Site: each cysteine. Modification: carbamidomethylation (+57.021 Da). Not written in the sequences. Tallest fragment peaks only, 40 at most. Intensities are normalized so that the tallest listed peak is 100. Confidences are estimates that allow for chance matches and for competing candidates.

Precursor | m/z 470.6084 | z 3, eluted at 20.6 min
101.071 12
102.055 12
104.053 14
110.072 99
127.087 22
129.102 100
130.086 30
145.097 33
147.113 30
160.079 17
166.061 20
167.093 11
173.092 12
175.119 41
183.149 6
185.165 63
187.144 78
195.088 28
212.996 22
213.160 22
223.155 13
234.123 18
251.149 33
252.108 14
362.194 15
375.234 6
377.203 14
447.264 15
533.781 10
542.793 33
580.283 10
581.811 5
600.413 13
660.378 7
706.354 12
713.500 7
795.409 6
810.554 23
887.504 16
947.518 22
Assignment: VILHGNTGLKTEK (prob. 90%)
Chemical formula: C62H108N18O19; Calculated monoisotopic mass: 1408.8038 Da; Precursor mass error: -0.3 ppm; Matched intensity: 48%; Bonds covered: 5 of 12; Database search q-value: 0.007; Residues the ladder does not order: V1-I2, G5-K10, T11-E12
Marked peaks: y1-H2O (129.102), imm(H) (110.072), a2 (185.165), y10++ (542.793), y1-NH3 (130.086), y1 (147.113), b2 (213.160), y9 (947.518), b9-H2O (887.504), y10+++ (362.194), y3 (377.203), imm(E) (102.055), y10-H2O++ (533.781)

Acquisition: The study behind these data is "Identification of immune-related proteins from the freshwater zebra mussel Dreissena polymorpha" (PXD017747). The sample originates from Dreissena polymorpha. Peptides were produced with trypsin as the protease. Acquired on Q Exactive HF.